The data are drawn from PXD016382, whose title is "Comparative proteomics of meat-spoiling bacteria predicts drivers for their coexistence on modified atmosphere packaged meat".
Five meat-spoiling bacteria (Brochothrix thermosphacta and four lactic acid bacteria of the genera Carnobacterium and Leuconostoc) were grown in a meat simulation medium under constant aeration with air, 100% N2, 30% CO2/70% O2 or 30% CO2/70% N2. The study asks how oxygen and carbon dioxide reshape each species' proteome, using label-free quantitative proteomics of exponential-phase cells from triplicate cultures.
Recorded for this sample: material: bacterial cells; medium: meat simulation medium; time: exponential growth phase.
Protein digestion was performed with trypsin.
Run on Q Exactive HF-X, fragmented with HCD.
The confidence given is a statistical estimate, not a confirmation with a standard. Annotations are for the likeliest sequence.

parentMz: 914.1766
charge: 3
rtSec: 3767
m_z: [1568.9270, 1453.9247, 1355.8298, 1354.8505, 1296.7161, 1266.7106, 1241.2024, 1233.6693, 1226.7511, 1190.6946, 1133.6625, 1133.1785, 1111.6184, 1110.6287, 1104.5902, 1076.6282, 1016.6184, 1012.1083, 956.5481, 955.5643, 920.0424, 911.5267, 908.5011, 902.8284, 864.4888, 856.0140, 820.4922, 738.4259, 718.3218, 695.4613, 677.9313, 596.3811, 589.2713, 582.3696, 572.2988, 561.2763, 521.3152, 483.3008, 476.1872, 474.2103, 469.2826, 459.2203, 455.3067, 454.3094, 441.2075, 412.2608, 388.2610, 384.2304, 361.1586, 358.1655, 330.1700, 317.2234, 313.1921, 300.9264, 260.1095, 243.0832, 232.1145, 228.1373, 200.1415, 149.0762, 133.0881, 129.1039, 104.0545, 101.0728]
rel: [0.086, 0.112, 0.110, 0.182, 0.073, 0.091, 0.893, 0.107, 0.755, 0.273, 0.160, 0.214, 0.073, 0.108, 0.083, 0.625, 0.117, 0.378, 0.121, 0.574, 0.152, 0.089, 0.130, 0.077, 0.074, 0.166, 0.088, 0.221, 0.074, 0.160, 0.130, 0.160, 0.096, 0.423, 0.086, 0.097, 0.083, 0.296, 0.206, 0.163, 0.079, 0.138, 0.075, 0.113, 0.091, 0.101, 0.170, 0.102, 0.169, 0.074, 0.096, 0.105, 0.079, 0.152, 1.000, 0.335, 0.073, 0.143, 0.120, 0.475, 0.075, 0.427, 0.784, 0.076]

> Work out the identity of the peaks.
mz,ion
101.0728,immonium Q
104.0545,immonium M
129.1039,y1-H2O
232.1145,a2
243.0832,b2-NH3
260.1095,b2
313.1921,int IAQ
317.2234,y3
330.1700,int TDI
358.1655,int DIE
361.1586,b3
384.2304,int IAQA
388.2610,y4
476.1872,b4
561.2763,a5
589.2713,b5
677.9313,y13++
718.3218,b6
820.4922,y16++
856.0140,y17++
908.5011,p-NH3+++
911.5267,y18-NH3++
920.0424,y18++
955.5643,y19++
1012.1083,y20++
1016.6184,y10
1076.6282,y21++
1133.1785,y22++
1190.6946,y23++
1226.7511,y12
1241.2024,y24++
1296.7161,y25-NH3++
1354.8505,y13
1453.9247,y14
1568.9270,y15

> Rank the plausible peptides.
* MQTDIEIAQAADVKPITEIATIAGLK, probability 99%

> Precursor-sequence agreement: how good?
The calculated m/z equals 914.1649; accordingly, the error equals +12.8 ppm.

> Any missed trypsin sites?
None.